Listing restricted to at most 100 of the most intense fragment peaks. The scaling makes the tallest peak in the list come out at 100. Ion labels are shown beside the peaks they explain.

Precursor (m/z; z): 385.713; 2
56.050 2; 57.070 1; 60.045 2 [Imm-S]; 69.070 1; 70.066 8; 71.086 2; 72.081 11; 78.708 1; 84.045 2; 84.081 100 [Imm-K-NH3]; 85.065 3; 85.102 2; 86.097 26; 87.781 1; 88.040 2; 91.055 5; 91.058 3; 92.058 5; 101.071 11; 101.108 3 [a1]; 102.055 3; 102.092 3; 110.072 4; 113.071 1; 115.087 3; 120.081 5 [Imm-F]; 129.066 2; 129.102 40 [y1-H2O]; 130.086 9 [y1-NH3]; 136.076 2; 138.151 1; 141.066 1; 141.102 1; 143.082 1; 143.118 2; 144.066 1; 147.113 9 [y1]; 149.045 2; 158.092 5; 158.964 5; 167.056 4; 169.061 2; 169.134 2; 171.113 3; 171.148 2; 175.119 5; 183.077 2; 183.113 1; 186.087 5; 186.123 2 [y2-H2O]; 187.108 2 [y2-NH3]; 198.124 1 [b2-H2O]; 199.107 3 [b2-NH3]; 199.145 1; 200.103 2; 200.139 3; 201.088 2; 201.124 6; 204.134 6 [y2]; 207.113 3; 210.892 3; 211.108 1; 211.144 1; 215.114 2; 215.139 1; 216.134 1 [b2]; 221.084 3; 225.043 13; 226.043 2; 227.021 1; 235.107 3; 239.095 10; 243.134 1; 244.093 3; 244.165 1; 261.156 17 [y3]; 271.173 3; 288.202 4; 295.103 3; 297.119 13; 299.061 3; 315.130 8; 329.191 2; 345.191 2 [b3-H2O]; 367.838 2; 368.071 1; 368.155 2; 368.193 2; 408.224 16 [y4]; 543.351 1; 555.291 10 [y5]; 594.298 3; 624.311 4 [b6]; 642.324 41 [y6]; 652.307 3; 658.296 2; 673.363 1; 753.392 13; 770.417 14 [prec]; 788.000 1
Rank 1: KSFFGGK (almost certain)
PTMs: none
Chemical formula: C37H55N9O9
Monoisotopic mass: 769.4123 Da
Bond coverage: 6 of 6
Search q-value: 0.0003
Precursor neutral mass: 769.411 Da

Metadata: Source species: Nitrososphaera viennensis EN76. The proteins underwent trypsin digestion. MS/MS acquired on Q Exactive HF. Fragments with a clear isotope pattern were recalculated as singly charged ions.